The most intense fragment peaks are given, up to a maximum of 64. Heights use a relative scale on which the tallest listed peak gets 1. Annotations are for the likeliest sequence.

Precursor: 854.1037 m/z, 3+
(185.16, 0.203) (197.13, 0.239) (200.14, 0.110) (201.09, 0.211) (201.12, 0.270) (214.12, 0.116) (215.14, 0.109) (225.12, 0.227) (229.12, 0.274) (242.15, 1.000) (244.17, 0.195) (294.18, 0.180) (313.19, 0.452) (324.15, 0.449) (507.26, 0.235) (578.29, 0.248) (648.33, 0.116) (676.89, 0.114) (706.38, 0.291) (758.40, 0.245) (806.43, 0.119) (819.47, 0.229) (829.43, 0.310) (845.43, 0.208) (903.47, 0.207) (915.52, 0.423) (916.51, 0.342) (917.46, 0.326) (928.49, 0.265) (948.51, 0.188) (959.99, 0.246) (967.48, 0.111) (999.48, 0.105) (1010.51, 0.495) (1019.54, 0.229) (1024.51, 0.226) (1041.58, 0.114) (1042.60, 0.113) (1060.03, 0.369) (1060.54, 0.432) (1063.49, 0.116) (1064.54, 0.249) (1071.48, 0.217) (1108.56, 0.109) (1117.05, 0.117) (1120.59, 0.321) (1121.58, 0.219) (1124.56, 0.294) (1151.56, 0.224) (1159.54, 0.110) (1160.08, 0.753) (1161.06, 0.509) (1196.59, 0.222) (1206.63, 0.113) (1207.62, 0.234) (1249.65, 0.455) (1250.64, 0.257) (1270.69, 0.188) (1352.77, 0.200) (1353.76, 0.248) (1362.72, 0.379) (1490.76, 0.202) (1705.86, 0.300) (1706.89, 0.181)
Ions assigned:
507.26 y(5)
578.29 y(6)
706.38 y(7)
819.47 y(8)
948.51 y(9)
1019.54 y(10)
1120.59 y(11)
1249.65 y(12)
1362.72 y(13)
1490.76 y(14)
1705.86 y(16)
959.99 y(18)++
1024.51 y(19)++
1060.03 y(20)++
1124.56 y(21)++
1160.08 y(22)++
242.15 b(2)
313.19 b(3)
1151.56 y(22)-NH3++
225.12 b(2)-NH3
200.14 internal KA
201.09 internal AE
214.12 internal NV
Suggested sequence: LQAEAENVSQQLETAELKASAAMK
Est. probability: 99%
Alternative assignments: none found
Elemental formula: C107H182N30O40S; Error: +1.7 ppm; Intensity explained: 44%; Bonds covered: 16 of 23; Residues the ladder does not order: L1-Q2, N7-V8, S9-Q10, S20-K24

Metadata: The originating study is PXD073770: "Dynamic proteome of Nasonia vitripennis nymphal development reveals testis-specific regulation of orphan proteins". Sample from Nasonia vitripennis. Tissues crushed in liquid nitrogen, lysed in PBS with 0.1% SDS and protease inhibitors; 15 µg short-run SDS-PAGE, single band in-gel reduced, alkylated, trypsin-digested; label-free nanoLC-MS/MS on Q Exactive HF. Protease for the digest: trypsin. Spectrometer: Q Exactive HF.